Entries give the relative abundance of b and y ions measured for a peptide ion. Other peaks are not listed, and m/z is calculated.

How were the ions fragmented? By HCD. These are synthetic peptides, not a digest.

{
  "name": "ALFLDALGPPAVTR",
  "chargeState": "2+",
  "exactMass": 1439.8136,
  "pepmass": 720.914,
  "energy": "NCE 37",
  "mz_array": [175.119, 185.128, 276.167, 332.197, 375.235, 445.281, 446.272, 543.325, 560.308, 631.345, 640.378, 697.399, 810.483, 881.520, 996.547, 1109.631, 1256.700],
  "intensity_array": [11, 33, 5, 24, 3, 1, 2, 6, 3, 3, 56, 100, 32, 28, 32, 11, 3],
  "annotation": ["y1", "b2", "y2", "b3", "y3", "b4", "y4", "y5", "b5", "b6", "y6", "y7", "y8", "y9", "y10", "y11", "y12"]
}

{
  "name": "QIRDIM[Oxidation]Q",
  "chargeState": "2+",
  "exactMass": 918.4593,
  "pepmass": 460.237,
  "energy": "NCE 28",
  "mz_array": [147.076, 294.112, 313.685, 387.202, 513.278, 626.362, 678.324, 773.397, 791.408],
  "intensity_array": [100, 28, 12, 17, 26, 55, 32, 90, 10],
  "annotation": ["y1", "y2", "b5++", "b6++", "b4", "b5", "y5", "b6", "y6"]
}

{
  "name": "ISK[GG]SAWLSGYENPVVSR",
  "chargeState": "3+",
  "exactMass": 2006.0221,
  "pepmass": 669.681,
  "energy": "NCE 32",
  "mz_array": [175.119, 201.123, 262.151, 279.174, 361.219, 394.208, 443.261, 460.288, 494.267, 530.293, 554.275, 557.341, 601.330, 671.383, 787.410, 800.426, 900.494, 963.489, 987.526, 1020.511, 1044.547, 1107.543, 1207.611, 1220.627, 1406.706, 1564.775],
  "intensity_array": [10, 12, 16, 21, 20, 4, 6, 11, 2, 3, 2, 100, 10, 66, 33, 53, 9, 18, 2, 37, 8, 57, 3, 7, 2, 2],
  "annotation": ["y1", "b2", "y2", "y5++", "y3", "b6++", "b3", "y4", "b8++", "b4", "y10++", "y5", "b5", "y6", "b6", "y7", "b7", "y8", "b8", "y9", "b9", "y10", "b10", "y11", "y12", "y14"]
}

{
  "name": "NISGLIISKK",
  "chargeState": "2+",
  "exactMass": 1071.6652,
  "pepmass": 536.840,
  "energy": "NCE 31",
  "mz_array": [147.113, 228.134, 275.208, 315.166, 362.240, 423.276, 475.324, 479.818, 588.408, 598.356, 701.492, 758.513, 845.545, 958.630],
  "intensity_array": [2, 21, 2, 3, 9, 4, 8, 4, 6, 1, 3, 15, 100, 1],
  "annotation": ["y1", "b2", "y2", "b3", "y3", "y8++", "y4", "y9++", "y5", "b6", "y6", "y7", "y8", "y9"]
}

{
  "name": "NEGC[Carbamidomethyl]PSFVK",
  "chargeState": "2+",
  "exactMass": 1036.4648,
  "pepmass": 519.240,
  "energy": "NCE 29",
  "mz_array": [147.113, 244.093, 246.181, 289.171, 301.114, 369.186, 393.250, 461.145, 480.282, 577.334, 737.365, 794.387, 923.429],
  "intensity_array": [18, 45, 9, 2, 12, 2, 9, 2, 7, 90, 17, 100, 3],
  "annotation": ["y1", "b2", "y2", "y5++", "b3", "y6++", "y3", "b4", "y4", "y5", "y6", "y7", "y8"]
}